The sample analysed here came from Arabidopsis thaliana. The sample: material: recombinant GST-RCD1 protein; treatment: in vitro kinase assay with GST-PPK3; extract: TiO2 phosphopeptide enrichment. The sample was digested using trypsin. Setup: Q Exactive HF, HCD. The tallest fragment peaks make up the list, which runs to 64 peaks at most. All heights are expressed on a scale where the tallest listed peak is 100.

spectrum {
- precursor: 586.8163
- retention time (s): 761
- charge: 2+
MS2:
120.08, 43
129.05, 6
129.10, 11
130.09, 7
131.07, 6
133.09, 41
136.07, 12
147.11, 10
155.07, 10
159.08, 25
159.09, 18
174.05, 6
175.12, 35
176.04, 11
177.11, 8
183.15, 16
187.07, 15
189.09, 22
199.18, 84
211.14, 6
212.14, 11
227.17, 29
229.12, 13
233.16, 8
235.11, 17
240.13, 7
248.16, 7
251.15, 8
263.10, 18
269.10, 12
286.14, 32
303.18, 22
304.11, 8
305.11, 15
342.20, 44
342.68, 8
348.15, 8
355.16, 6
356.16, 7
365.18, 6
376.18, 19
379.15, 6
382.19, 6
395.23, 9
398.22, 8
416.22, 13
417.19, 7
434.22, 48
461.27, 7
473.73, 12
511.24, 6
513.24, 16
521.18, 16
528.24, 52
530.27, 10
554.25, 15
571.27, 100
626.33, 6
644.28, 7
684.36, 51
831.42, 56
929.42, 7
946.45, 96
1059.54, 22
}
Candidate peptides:
#1 ILDFLHMQR [very strong, 99%]
PTMs: none
Chemical formula: C53H85N15O13S
Calculated monoisotopic mass: 1171.6172 Da
Precursor mass error: +0.7 ppm
Cleavage: one end was not made by the enzyme
Stretches of unproven order: none
Marked peaks: 175.12 y1+, 303.18 y2+, 434.22 y3+, 571.27 y4+, 286.14 y4++, 684.36 y5+, 342.68 y5++, 831.42 y6+, 416.22 y6++, 946.45 y7+, 473.73 y7++, 1059.54 y8+, 530.27 y8++, 227.17 b2+, 342.20 b3+, 417.19 y3-NH3+, 554.25 y4-NH3+, 929.42 y7-NH3+, 199.18 a2+, 229.12 int LD, 235.11 int DF-CO, 251.15 int LH, 263.10 int DF, 269.10 int HM, 376.18 int LDF, 382.19 int LHM, 398.22 int FLH, 513.24 int DFLH, 120.08 imm F